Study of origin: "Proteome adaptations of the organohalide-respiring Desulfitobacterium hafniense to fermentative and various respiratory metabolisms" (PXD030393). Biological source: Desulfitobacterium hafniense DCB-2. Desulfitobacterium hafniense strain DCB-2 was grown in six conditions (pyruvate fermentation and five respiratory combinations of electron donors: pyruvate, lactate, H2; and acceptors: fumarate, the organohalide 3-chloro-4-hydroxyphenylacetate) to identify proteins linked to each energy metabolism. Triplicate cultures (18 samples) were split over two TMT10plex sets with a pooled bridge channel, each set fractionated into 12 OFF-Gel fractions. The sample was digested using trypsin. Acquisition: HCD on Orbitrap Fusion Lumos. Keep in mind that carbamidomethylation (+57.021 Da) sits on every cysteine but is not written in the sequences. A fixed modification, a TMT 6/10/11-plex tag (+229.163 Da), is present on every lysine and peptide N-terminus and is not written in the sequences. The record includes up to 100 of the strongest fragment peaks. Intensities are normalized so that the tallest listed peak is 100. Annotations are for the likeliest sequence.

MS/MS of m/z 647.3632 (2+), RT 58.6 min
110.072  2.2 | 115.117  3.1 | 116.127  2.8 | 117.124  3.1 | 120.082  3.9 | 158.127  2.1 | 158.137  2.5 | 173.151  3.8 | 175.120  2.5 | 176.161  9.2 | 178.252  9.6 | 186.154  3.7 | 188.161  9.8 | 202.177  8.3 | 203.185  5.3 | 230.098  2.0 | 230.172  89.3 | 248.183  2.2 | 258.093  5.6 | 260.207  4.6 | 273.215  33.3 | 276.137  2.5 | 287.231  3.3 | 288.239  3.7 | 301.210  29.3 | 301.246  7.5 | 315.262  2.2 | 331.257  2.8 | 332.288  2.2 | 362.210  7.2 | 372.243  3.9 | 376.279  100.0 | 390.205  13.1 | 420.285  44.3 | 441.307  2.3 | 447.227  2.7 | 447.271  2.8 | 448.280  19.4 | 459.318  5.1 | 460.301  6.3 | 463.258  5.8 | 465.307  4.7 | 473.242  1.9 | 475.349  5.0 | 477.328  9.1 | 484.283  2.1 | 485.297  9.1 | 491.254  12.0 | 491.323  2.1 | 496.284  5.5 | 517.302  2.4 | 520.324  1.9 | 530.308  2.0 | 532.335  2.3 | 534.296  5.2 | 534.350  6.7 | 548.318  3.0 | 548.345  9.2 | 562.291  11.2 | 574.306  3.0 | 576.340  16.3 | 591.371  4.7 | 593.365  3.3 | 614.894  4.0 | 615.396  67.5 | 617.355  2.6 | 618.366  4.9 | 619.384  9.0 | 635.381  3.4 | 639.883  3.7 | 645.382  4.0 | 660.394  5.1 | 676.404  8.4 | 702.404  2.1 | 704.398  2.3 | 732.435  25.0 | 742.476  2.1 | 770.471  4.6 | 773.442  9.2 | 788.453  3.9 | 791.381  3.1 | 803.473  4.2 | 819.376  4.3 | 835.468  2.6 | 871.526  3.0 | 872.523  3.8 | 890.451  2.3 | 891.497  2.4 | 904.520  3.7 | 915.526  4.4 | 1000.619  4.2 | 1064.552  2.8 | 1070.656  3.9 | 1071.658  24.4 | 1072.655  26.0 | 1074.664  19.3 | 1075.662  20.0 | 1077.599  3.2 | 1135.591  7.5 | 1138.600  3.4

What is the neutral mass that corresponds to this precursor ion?
1292.712 Da. Working: subtract the proton mass 1.00728 from the m/z, then multiply by 2.

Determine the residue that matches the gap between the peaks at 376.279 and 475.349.
It works out to 99.070, which fits valine (V) (residue mass 99.068).

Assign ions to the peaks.
- 376.279: y1
- 230.172: tag ion
- 732.435: y4
- 390.205: b1
- 491.254: b2
- 562.291: b3
- 362.210: a1
- 463.258: a2
- 534.296: a3
- 475.349: y2
- 819.376: b5
- 803.473: y5
- 904.520: y6
- 635.381: y3
- 791.381: a5
- 473.242: b2-H2O

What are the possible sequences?
CTAPCVK
Match probability: 99%

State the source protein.
Peptidase U32 (Dhaf_0229, B8G0M8), residues 756 to 762.

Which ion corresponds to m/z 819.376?
Peak m/z 819.376 -> b5: the first 5 residues (CTAPC), charge 1+.

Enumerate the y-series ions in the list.
y1, y2, y3, y4, y5 and y6.

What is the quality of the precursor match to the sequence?
The m/z should be 647.3566 in theory, so the error is +10.2 ppm.